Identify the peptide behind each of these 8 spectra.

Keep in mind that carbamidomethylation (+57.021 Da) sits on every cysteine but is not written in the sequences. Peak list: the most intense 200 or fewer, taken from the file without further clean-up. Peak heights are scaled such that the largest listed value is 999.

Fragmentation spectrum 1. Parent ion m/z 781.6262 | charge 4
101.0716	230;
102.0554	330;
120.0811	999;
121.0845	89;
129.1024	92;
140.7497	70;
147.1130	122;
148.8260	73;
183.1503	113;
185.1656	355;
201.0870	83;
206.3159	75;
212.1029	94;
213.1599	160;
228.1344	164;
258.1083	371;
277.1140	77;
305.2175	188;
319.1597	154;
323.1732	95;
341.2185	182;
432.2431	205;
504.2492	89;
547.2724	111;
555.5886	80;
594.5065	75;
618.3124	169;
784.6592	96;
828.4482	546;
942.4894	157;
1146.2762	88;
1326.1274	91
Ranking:
  IVQEFVEAEGTNEAM(+15.99)QEFINPLADIGDK, fairly high
Modified residues: oxidation on M15; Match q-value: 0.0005; From protein: 3-methylmercaptopropionyl-CoA dehydrogenase (acaD, Q0KEG1)
Fragment assignments: y1 147.1130 | y3 319.1597 | y4 432.2431 | y5 547.2724 | y6 618.3124 | y8 828.4482 | y9 942.4894 | b2 213.1599 | b3 341.2185 | y1-H2O 129.1024 | a2 185.1656 | int EA 201.0870 | int NP 212.1029 | int VQ 228.1344 | int QE 258.1083 | int VQEF 504.2492 | Q immonium 101.0716 | E immonium 102.0554 | F immonium 120.0811 | F immonium 13C 121.0845

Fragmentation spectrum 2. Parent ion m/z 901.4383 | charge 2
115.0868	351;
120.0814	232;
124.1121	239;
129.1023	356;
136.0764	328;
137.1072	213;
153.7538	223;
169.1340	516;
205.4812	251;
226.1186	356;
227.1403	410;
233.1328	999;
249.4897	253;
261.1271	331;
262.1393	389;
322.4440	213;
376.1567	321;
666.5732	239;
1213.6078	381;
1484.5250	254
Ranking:
  M(+15.99)LDNVIDINYYAVDK, fairly high
Modified residues: oxidation on M1; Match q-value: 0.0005; From protein: Ribonucleoside-diphosphate reductase (nrdA, Q0K6R1)
Fragment assignments: y2 262.1393 | y10 1213.6078 | b2 261.1271 | b3 376.1567 | y1-H2O 129.1023 | a2 233.1328 | Y immonium 136.0764

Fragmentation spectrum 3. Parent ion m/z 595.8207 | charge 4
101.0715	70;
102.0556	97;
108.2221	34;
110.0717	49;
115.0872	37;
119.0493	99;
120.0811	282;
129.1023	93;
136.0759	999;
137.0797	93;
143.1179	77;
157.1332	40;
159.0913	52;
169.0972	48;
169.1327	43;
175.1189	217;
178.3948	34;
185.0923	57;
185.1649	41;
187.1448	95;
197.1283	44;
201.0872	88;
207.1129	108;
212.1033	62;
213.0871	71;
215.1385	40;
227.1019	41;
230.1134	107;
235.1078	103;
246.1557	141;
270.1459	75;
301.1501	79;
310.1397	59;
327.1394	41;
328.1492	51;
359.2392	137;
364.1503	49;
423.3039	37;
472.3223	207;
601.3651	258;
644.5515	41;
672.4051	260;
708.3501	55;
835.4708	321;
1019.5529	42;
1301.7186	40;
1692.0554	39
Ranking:
  QTALPVRHDSPETIYAELLAR, fairly high
Modified residues: none; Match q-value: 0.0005; From protein: UvrABC system protein A (uvrA2, Q0K0W6)
Fragment assignments: y1 175.1189 | y2 246.1557 | y3 359.2392 | y4 472.3223 | y5 601.3651 | y6 672.4051 | y7 835.4708 | b2 230.1134 | b3 301.1501 | b2-H2O 212.1033 | b2-NH3 213.0871 | b13-NH3^2 708.3501 | a1 101.0715 | int PV-CO 169.1327 | int SP 185.0923 | int TI-CO 187.1448 | int PV 197.1283 | int AE 201.0872 | int YA-CO 207.1129 | int TI 215.1385 | int PE 227.1019 | int YA 235.1078 | int PET-H2O 310.1397 | int PET 328.1492 | int YAE 364.1503 | E immonium 102.0556 | H immonium 110.0717 | Y immonium 136.0759 | Y immonium 13C 137.0797

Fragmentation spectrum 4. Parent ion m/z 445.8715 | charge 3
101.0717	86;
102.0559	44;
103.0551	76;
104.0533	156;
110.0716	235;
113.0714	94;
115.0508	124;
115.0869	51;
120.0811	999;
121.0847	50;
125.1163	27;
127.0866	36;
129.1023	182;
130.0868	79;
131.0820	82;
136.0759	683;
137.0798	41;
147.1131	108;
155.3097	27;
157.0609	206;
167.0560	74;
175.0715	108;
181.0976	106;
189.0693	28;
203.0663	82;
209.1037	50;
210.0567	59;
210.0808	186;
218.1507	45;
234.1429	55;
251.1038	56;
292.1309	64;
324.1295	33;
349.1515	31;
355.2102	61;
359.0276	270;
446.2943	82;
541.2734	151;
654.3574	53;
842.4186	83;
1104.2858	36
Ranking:
  SDYQGMLGEHAK, high
Modified residues: none; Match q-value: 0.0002; From protein: Peptidoglycan-associated lipoprotein (opcL, Q0K7W6)
Fragment assignments: y1 147.1131 | y2 218.1507 | y3 355.2102 | y5 541.2734 | y6 654.3574 | y8 842.4186 | b2 203.0663 | y1-H2O 129.1023 | y1-NH3 130.0868 | a2 175.0715 | int GEH 324.1295 | int YQG 349.1515 | Q immonium 101.0717 | E immonium 102.0559 | M immonium 104.0533 | H immonium 110.0716 | Y immonium 136.0759 | Y immonium 13C 137.0798

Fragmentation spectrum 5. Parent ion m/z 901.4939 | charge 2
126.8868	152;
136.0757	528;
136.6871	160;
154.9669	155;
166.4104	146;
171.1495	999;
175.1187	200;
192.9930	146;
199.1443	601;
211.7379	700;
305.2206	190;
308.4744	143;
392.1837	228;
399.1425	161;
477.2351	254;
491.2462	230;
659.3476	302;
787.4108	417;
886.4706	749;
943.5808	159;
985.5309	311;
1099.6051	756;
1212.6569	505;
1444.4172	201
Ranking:
  VVYDLINVVQGEANLR, high
Modified residues: none; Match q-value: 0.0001; From protein: Septum site-determining protein MinD (minD, Q0KFI4)
Fragment assignments: y1 175.1187 | y6 659.3476 | y7 787.4108 | y8 886.4706 | y9 985.5309 | y10 1099.6051 | y11 1212.6569 | b2 199.1443 | b4 477.2351 | a2 171.1495 | int YDL 392.1837 | Y immonium 136.0757

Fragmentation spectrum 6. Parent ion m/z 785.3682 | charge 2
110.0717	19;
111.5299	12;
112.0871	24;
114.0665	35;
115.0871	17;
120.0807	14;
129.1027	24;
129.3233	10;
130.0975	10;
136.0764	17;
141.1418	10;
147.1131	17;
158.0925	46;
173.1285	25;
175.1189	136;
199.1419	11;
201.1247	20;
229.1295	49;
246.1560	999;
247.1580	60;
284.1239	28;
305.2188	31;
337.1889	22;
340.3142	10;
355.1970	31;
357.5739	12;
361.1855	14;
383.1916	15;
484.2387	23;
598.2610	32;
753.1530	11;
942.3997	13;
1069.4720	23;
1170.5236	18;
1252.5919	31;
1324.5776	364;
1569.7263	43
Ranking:
  (-17.03)-QATVTGADRYYDAR, fairly high
Modified residues: cyclisation to pyroglutamate on the N-terminus; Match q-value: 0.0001; From protein: Hypothetical membrane associated protein (H16_A2637, Q0K8F2)
Fragment assignments: y1 175.1189 | y2 246.1560 | y3 361.1855 | b3 284.1239 | b4 383.1916 | b5 484.2387 | b12 1324.5776 | y1-NH3 158.0925 | y2-NH3 229.1295 | y9-NH3 1069.4720 | y10-NH3 1170.5236 | a4 355.1970 | p 1569.7263 | int TV-CO 173.1285 | int TV 201.1247 | int DRYY 598.2610 | R-NH3 immonium 112.0871 | Y immonium 136.0764 | y2 13C 247.1580

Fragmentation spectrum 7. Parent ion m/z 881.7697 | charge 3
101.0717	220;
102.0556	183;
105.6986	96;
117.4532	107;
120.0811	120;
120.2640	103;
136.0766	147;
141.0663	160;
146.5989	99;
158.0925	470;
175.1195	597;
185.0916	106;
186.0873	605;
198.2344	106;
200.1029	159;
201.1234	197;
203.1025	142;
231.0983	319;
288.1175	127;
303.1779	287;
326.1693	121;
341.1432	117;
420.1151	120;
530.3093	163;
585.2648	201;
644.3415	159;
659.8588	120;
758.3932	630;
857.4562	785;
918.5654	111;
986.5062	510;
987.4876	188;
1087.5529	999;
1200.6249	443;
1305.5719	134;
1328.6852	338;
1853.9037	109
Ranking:
  NANDGISLAQTTEGALTEVNNNLQR, high
Modified residues: none; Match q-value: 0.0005; From protein: Flagellin (fliC, Q0JYN2)
Fragment assignments: y1 175.1195 | y2 303.1779 | y4 530.3093 | y5 644.3415 | y6 758.3932 | y7 857.4562 | y8 986.5062 | y9 1087.5529 | y10 1200.6249 | y12 1328.6852 | b2 186.0873 | b6 585.2648 | a2 158.0925 | int TT-H2O 185.0916 | int AQ 200.1029 | int IS 201.1234 | int TT 203.1025 | int TE 231.0983 | int TEG 288.1175 | Q immonium 101.0717 | E immonium 102.0556

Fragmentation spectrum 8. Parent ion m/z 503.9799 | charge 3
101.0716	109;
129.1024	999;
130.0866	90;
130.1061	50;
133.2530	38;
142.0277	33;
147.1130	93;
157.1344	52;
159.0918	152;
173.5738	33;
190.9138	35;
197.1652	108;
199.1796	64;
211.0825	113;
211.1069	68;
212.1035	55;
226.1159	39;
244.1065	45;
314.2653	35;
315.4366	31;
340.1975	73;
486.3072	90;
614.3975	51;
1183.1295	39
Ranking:
  KILAQGWVKPNKK, fairly high
Modified residues: none; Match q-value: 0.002; From protein: DNA topoisomerase (topB, Q0K5G1)
Fragment assignments: y1 147.1130 | y4 486.3072 | y5 614.3975 | y1-H2O 129.1024 | y1-NH3 130.0866 | Q immonium 101.0716 | W immonium 159.0918 | y1-H2O 13C 130.1061

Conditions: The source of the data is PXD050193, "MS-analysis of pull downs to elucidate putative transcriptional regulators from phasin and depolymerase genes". This sample is of Cupriavidus necator H16 origin. Digestion enzyme: trypsin. Analysis was carried out on Q Exactive HF. Fragments with a clear isotope pattern were recalculated as singly charged ions.